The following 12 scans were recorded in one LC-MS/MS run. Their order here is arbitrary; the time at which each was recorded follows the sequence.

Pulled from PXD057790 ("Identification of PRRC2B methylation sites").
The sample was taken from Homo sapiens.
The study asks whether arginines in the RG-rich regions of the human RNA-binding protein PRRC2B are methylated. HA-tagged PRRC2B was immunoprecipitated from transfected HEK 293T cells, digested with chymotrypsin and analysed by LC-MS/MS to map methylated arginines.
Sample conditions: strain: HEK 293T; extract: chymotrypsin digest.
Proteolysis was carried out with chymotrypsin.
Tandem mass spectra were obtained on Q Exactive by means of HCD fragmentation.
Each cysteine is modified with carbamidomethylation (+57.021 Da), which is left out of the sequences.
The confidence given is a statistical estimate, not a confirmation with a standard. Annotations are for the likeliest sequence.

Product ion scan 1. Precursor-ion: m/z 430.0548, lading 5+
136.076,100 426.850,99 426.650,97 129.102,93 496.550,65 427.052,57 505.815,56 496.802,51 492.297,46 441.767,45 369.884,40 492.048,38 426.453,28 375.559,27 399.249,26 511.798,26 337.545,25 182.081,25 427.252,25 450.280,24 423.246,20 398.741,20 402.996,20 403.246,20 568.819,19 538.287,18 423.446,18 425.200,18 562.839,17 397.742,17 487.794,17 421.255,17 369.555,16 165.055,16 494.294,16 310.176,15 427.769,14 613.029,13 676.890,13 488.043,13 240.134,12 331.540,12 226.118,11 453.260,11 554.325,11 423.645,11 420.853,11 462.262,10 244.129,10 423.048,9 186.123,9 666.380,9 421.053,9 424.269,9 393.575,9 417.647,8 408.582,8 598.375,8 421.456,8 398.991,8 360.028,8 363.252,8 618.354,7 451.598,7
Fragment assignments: 182.081 y1 +Y | 310.176 y2 +K | 425.200 y3 +D | 538.287 y4 +I | 666.380 y5 +K | 397.742 y6++ +K | 462.262 y7++ +E | 511.798 y8++ +V | 568.819 y9++ +N | 441.767 b7++ | 505.815 b8++ +K | 337.545 b8+++ | 562.839 b9++ +N | 375.559 b9+++ | 408.582 b10+++ +V | 676.890 b11++ +E | 451.598 b11+++ | 494.294 b12+++ +K | 613.029 b15+++ +KID | 453.260 y7-H2O++ | 554.325 b9-NH3++ | 426.453 prec-H2O^5 | 426.650 prec-NH3^5 | 244.129 int(DK) | 136.076 imm(Y) | 426.850 prec-NH3^5 isotope | 427.052 prec-NH3^5 2nd isotope | 427.252 prec-NH3^5 3rd isotope
Putative IDs:
1. RLRKQAEKNVEKKIDKY (confident)
tR = 19.1 min

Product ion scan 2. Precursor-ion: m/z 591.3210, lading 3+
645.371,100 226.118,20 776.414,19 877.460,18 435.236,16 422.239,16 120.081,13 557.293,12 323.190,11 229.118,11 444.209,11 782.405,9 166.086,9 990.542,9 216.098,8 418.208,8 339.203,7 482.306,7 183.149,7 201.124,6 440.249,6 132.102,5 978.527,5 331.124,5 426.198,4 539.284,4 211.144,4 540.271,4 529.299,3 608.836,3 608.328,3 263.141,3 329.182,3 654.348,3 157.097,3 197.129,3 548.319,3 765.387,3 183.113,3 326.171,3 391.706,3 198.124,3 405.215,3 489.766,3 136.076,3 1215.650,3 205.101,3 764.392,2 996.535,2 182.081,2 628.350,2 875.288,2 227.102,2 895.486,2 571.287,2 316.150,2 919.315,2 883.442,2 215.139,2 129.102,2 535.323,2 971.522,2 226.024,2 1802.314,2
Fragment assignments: 182.081 y1 +Y | 435.236 y3 +PR | 548.319 y4 +L | 645.371 y5 +P | 323.190 y5++ | 776.414 y6 +M | 877.460 y7 +T | 990.542 y8 +L | 1215.650 y10 +PQ | 608.328 y10++ | 229.118 b2 +LD | 316.150 b3 +S | 444.209 b4 +Q | 557.293 b5 +L | 654.348 b6 +P | 782.405 b7 +Q | 895.486 b8 +L | 996.535 b9 +T | 418.208 y3-NH3 | 628.350 y5-NH3 | 426.198 b4-H2O | 539.284 b5-H2O | 540.271 b5-NH3 | 764.392 b7-H2O | 978.527 b9-H2O | 201.124 a2 | 529.299 a5 | 183.149 int(LP-CO) | 197.129 int(LT-H2O) | 198.124 int(PQ-CO) | 211.144 int(LP) | 215.139 int(LT) | 216.098 int(SQ) | 226.118 int(PQ) | 329.182 int(SQL) | 331.124 int(DSQ) | 339.203 int(QLP) | 440.249 int(PQLT) | 571.287 int(PQLTM) | 136.076 imm(Y)
Putative IDs:
1. LDSQLPQLTMPLPRY (confident)
tR = 55.4 min

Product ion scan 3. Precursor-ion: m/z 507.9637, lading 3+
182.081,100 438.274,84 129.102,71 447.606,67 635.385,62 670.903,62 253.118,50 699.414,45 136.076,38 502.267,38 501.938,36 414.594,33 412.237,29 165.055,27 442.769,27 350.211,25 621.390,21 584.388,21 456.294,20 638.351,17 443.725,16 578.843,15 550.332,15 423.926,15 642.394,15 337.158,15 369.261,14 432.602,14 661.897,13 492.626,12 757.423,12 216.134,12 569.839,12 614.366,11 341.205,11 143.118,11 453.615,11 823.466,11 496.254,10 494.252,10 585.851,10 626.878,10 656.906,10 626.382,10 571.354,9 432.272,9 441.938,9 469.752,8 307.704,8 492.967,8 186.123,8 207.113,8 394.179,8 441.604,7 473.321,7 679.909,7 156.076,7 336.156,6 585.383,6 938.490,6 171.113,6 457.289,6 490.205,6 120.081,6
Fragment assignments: 182.081 y1 +Y | 253.118 y2 +A | 638.351 y6 | 823.466 y8 +GK | 412.237 y8++ | 938.490 y9 +D | 469.752 y9++ | 369.261 b3 +RLV | 456.294 b4 +S | 584.388 b5 +K | 699.414 b6 +D | 350.211 b6++ | 442.769 b8++ +GK | 550.332 b10++ +SK | 578.843 b11++ +G | 635.385 b12++ +I | 670.903 b13++ +A | 341.205 b6-H2O++ | 569.839 b11-H2O++ | 626.382 b12-H2O++ | 661.897 b13-H2O++ | 143.118 int(GI-CO) | 171.113 int(GI) | 186.123 int(GK) | 216.134 int(SK) | 136.076 imm(Y) | 626.878 b12-H2O++ isotope
Putative IDs:
1. RLVSKDGKSKGIAY (confident)
tR = 21.6 min

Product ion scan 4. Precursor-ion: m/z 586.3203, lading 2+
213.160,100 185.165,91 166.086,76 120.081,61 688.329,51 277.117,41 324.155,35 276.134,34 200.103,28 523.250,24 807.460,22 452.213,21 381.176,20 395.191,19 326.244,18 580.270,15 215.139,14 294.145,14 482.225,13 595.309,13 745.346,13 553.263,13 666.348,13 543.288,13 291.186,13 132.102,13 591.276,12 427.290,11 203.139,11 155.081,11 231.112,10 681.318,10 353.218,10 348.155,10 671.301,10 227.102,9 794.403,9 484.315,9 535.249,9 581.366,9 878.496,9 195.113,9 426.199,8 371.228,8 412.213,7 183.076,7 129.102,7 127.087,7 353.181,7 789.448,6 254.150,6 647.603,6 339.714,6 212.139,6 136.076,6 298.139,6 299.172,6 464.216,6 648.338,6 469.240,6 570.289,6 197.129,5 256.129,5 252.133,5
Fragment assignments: 166.086 y1 +F | 294.145 y2 +Q | 591.276 y5 +PEA | 688.329 y6 +P | 745.346 y7 +G | 213.160 b2 +VI | 326.244 b3 +I | 427.290 b4 +T | 484.315 b5 +G | 581.366 b6 +P | 807.460 b8 +PE | 878.496 b9 +A | 276.134 y2-H2O | 277.117 y2-NH3 | 348.155 y3-NH3 | 671.301 y6-NH3 | 789.448 b8-H2O | 185.165 a2 | 127.087 int(GP-CO) | 155.081 int(GP) | 195.113 int(PP) | 197.129 int(IT-H2O) | 200.103 int(AQ) | 215.139 int(IT) | 227.102 int(PE) | 252.133 int(GPP) | 256.129 int(TGP) | 298.139 int(PEA) | 324.155 int(PPE) | 353.181 int(TGPP) | 381.176 int(GPPE) | 395.191 int(PPEA) | 426.199 int(PEAQ) | 523.250 int(PPEAQ) | 120.081 imm(F)
Putative IDs:
1. VIITGPPEAQF (confident)
tR = 48.2 min

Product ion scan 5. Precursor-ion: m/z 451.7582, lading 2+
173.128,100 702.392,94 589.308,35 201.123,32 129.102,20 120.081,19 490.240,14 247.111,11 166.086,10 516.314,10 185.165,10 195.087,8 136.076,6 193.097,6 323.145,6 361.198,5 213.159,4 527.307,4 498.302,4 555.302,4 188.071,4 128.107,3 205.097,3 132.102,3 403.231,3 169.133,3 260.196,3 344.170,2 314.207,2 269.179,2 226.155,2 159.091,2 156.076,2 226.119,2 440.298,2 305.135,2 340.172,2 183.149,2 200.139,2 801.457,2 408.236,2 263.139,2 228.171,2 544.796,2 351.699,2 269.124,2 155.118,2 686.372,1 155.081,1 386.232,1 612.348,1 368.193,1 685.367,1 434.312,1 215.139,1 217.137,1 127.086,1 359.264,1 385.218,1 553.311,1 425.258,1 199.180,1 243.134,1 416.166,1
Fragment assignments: 205.097 y1 +W | 361.198 y2 +R | 490.240 y3 +E | 589.308 y4 +V | 702.392 y5 +I | 351.699 y5++ | 801.457 y6 +V | 201.123 b2 +TV | 314.207 b3 +I | 344.170 y2-NH3 | 685.367 y5-NH3 | 173.128 a2 | 185.165 int(VI-CO) | 213.159 int(VI) | 385.218 int(VER) | 498.302 int(IVER) | 159.091 imm(W)
Putative IDs:
1. TVIVERW (confident)
tR = 39.3 min

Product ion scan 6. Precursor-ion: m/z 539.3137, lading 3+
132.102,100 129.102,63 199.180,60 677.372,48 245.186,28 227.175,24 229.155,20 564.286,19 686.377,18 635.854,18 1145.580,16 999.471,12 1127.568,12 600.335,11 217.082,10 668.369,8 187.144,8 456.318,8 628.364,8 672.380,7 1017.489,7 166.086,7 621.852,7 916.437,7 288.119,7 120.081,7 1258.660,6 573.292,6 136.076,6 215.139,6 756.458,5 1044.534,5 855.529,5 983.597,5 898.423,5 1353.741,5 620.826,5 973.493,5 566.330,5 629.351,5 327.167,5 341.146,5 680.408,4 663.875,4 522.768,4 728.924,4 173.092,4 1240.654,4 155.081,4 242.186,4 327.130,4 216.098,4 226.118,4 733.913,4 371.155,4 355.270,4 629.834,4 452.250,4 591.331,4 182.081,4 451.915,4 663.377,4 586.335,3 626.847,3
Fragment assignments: 132.102 y1 +L | 245.186 y2 +L | 227.175 b2 +LI | 355.270 b3 +K | 456.318 b4 +T | 628.364 b6 +GD | 756.458 b7 +K | 855.529 b8 +V | 983.597 b10 +GA | 600.335 b12++ +SE | 635.854 b13++ +A | 686.377 b14++ +T | 591.331 b12-H2O++ | 626.847 b13-H2O++ | 1353.741 b14-H2O | 677.372 b14-H2O++ | 733.913 b15-H2O++ | 199.180 a2 | 155.081 int(AT-H2O) | 173.092 int(AT) | 187.144 int(TL-CO) | 215.139 int(TL) | 216.098 int(GAS) | 217.082 int(SE) | 242.186 int(IK) | 288.119 int(ASE)
Putative IDs:
1. LIKTGDKVGASEATLL (confident)
tR = 37.7 min

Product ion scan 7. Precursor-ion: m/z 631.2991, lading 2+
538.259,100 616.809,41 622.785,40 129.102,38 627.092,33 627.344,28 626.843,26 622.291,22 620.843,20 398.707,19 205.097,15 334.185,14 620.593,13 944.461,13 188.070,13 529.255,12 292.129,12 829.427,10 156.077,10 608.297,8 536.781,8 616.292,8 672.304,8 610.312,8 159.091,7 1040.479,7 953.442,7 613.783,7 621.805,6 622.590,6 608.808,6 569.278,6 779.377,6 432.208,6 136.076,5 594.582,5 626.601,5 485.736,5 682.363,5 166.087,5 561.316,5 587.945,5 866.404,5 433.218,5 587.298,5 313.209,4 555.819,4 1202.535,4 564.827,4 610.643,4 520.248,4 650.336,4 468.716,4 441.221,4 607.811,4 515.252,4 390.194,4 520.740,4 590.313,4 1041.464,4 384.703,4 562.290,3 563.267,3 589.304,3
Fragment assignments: 205.097 y1 +W | 292.129 y2 +S | 313.209 b2 +RR | 334.185 b6++ | 398.707 b7++ +E | 485.736 b9++ +SS | 529.255 b10++ +S | 650.336 b6-NH3 | 779.377 b7-NH3 | 390.194 b7-NH3++ | 866.404 b8-NH3 | 433.218 b8-H2O++ | 953.442 b9-NH3 | 1040.479 b10-NH3 | 520.248 b10-H2O++ | 520.740 b10-NH3++ | 622.291 prec-H2O++ | 622.785 prec-NH3++ | 159.091 imm(W)
Putative IDs:
1. RRGPAEESSSW (confident)
tR = 24.1 min

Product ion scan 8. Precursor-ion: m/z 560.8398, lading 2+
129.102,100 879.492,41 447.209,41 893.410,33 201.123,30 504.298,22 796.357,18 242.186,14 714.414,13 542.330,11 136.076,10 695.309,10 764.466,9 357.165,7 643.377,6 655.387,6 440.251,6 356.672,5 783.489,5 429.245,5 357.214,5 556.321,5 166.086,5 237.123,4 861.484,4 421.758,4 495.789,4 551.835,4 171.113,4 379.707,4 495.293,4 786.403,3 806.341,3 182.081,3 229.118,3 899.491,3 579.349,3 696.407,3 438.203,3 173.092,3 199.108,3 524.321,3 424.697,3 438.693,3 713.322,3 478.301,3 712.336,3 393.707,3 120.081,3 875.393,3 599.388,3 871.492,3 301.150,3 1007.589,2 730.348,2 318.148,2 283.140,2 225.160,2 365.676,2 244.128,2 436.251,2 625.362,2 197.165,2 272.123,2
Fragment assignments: 166.086 y1 +F | 237.123 y2 +A | 579.349 y5 +KIT | 764.466 y7 +GK | 879.492 y8 +N[Deamidated] | 440.251 y8++ | 1007.589 y9 +K | 504.298 y9++ | 242.186 b2 +IK | 357.214 b3 +N[Deamidated] | 542.330 b5 +GK | 478.301 b9++ | 861.484 y8-H2O | 495.293 y9-H2O++ | 495.789 y9-NH3++ | 225.160 b2-NH3 | 524.321 b5-H2O | 551.835 prec-H2O++ | 301.150 int(KN[Deamidated]G) | 429.245 int(KN[Deamidated]GK) | 120.081 imm(F)
Putative IDs:
1. IKN[Deamidated]GKKITAF (confident)
tR = 27.6 min

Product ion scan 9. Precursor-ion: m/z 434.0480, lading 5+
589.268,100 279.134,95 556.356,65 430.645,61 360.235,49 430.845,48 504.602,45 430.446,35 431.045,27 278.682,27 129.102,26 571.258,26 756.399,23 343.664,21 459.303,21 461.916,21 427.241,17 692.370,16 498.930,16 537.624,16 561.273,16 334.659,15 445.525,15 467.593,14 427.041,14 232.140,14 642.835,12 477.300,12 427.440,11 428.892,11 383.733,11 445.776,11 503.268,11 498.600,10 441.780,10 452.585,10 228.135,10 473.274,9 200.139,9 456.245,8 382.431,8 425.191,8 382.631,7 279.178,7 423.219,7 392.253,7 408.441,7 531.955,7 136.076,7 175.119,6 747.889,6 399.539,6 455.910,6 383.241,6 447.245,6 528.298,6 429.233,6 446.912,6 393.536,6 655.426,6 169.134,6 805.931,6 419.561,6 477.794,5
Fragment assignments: 175.119 y1 +R | 232.140 y2 +G | 360.235 y3 +K | 459.303 y4 +V | 556.356 y5 +P | 278.682 y5++ | 655.426 y6 +V | 441.780 y8++ +VQ | 477.300 y9++ +A | 382.431 y16^5 | 642.835 b10++ | 428.892 b10+++ | 692.370 b11++ +V | 461.916 b11+++ | 756.399 b12++ +Q | 504.602 b12+++ | 805.931 b13++ +V | 537.624 b13+++ | 383.733 y7-NH3++ | 747.889 b12-NH3++ | 430.446 prec-H2O^5 | 430.645 prec-NH3^5 | 200.139 int(VQ-CO) | 228.135 int(VQ) | 382.631 y16^5 isotope | 430.845 prec-NH3^5 isotope | 431.045 prec-NH3^5 2nd isotope
Putative IDs:
1. EEERRKKEQAVQVPVKGR (confident)
tR = 19.5 min

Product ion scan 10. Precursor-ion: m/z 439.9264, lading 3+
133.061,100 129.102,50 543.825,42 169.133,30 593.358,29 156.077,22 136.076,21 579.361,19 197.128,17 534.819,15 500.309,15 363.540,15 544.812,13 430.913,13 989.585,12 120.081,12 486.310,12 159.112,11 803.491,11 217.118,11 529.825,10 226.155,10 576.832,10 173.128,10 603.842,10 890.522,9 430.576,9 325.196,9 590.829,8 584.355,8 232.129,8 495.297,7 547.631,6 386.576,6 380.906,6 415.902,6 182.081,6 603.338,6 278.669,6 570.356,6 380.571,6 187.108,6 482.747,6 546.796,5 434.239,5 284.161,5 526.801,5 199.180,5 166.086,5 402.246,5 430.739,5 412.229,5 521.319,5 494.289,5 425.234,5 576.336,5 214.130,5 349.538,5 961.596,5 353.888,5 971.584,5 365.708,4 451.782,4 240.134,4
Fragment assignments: 133.061 y1 +N | 232.129 y2 +V | 803.491 b6 | 402.246 b6++ | 500.309 b8++ +PV | 543.825 b9++ +S | 593.358 b10++ +V | 534.819 b9-H2O++ | 584.355 b10-H2O++ | 284.161 int(PVS) | 136.076 imm(Y)
Putative IDs:
1. YQRKKVPVSVN (confident)
tR = 21.1 min

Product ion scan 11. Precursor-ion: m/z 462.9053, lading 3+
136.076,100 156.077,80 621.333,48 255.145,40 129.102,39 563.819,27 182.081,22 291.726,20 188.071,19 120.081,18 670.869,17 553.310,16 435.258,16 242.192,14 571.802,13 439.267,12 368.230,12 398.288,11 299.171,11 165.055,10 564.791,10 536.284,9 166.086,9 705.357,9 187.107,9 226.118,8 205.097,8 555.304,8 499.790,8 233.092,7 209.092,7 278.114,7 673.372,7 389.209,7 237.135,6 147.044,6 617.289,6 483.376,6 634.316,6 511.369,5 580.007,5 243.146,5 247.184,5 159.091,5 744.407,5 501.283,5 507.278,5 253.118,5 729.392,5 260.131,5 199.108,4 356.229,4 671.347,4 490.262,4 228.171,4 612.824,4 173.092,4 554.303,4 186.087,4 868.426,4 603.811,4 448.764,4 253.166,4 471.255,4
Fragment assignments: 156.077 y1 +H | 255.145 y2 +V | 368.230 y3 +I | 439.267 y4 +A | 553.310 y5 +N | 868.426 y8 +DAE | 555.304 y10++ +KL | 278.114 b2 +YN | 634.316 b5 +KLD | 705.357 b6 +A | 237.135 y2-H2O | 536.284 y5-NH3 | 603.811 y11-NH3++ | 501.283 b4-H2O | 617.289 b5-NH3 | 299.171 int(NAI) | 356.229 int(NKL) | 471.255 int(NKLD) | 136.076 imm(Y)
Putative IDs:
1. YNKLDAENAIVH (confident)
tR = 30.9 min

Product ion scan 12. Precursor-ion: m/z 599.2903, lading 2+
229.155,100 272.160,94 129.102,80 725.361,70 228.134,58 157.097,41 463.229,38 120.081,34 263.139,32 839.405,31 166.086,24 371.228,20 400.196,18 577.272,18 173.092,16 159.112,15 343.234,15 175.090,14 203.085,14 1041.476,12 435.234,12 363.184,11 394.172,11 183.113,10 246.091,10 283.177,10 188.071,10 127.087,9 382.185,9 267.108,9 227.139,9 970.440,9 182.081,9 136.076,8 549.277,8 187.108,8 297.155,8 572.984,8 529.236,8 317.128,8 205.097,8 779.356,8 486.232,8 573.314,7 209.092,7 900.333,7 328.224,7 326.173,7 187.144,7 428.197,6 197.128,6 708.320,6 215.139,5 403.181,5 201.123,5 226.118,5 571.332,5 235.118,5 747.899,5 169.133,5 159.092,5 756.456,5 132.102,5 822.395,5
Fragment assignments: 166.086 y1 +F | 263.139 y2 +P | 400.196 y3 +H | 529.236 y4 +E | 725.361 y6 +PV | 363.184 y6++ | 839.405 y7 +N | 970.440 y8 +M | 1041.476 y9 +A | 157.097 b2 +GV | 228.134 b3 +A | 382.185 y3-H2O | 129.102 a2 | 317.128 int(AMN) | 326.173 int(PVE) | 463.229 int(PVEH) | 120.081 imm(F)
Putative IDs:
1. GVAMNPVEHPF (confident)
tR = 41.3 min